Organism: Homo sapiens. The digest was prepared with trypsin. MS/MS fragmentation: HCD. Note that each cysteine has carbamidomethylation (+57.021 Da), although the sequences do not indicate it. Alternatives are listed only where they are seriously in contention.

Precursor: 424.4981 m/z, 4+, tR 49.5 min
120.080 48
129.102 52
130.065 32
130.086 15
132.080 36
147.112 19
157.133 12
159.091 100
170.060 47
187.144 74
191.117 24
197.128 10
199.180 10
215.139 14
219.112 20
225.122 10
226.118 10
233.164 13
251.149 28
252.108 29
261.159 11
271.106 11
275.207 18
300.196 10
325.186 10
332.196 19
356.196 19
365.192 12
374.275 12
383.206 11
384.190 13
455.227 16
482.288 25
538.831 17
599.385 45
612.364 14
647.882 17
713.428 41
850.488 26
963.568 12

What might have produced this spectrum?
1) WTLAFLLHNPQVKK - high

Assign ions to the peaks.
| m/z | ion |
|---|---|
| 120.080 | imm F |
| 129.102 | y_1-H2O |
| 130.086 | y_1-NH3 |
| 147.112 | y_1 |
| 159.091 | imm W |
| 187.144 | int. TL-CO |
| 191.117 | int. AF-CO |
| 197.128 | int. TL-H2O |
| 215.139 | int. TL |
| 219.112 | int. AF |
| 226.118 | int. PQ |
| 233.164 | int. FL-CO |
| 251.149 | int. LH |
| 252.108 | int. HN |
| 261.159 | int. FL |
| 275.207 | y_2 |
| 300.196 | y_5^2 |
| 325.186 | int. PQV |
| 332.196 | int. LAF |
| 365.192 | int. LHN |
| 374.275 | y_3 |
| 383.206 | b_3-H2O |
| 482.288 | y_8^2 |
| 538.831 | y_9^2 |
| 599.385 | y_5 |
| 612.364 | y_10^2 |
| 647.882 | y_11^2 |
| 713.428 | y_6 |
| 850.488 | y_7 |
| 963.568 | y_8 |